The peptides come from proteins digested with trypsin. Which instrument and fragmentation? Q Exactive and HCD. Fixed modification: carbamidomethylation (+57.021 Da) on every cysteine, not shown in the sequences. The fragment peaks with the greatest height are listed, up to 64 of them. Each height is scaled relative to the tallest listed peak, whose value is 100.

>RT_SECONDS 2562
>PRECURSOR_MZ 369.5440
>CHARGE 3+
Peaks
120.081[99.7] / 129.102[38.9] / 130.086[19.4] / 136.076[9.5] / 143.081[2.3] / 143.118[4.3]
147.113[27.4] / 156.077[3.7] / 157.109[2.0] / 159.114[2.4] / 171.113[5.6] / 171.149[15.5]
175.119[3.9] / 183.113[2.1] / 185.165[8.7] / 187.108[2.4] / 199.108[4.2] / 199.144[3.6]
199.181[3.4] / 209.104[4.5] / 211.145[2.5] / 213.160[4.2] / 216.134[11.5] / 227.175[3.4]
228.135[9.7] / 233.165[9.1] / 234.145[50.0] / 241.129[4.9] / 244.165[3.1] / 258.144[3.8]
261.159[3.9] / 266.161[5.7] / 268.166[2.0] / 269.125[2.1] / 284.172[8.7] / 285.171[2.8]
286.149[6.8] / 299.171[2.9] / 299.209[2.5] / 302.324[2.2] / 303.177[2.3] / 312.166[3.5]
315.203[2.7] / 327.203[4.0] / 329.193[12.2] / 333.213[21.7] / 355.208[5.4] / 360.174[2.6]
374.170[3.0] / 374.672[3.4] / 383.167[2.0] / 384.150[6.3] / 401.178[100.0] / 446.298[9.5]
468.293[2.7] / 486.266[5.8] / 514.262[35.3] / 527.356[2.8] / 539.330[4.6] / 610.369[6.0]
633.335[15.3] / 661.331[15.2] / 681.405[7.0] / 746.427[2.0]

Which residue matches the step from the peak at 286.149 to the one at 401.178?
Measured gap 115.029 versus residue mass 115.027: a match to aspartate (D).

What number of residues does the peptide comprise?
9 amino acid residues.

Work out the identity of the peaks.
147.113 y(1) | 234.145 y(2) | 333.213 y(3) | 446.298 y(4) | 286.149 b(2) | 401.178 b(3) | 514.262 b(4) | 661.331 b(5) | 129.102 y(1)-H2O | 130.086 y(1)-NH3 | 216.134 y(2)-H2O | 315.203 y(3)-H2O | 269.125 b(2)-NH3 | 383.167 b(3)-H2O | 384.150 b(3)-NH3 | 486.266 a(4) | 633.335 a(5) | 159.114 internal-VS-CO | 185.165 internal-IV-CO | 187.108 internal-VS | 213.160 internal-IV | 233.165 internal-LF-CO | 261.159 internal-LF | 120.081 imm F

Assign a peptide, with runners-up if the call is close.
REDLFIVSK
Reliability: high
Other contenders: none
Probably mixed in: VVAGVAAALAHK/3 at m/z 369.56, with 199.144 b(2) | 284.172 y(2) | 327.203 b(4) | 355.208 y(3) | 468.293 y(4) | 539.330 y(5) | 610.369 y(6) | 681.405 y(7)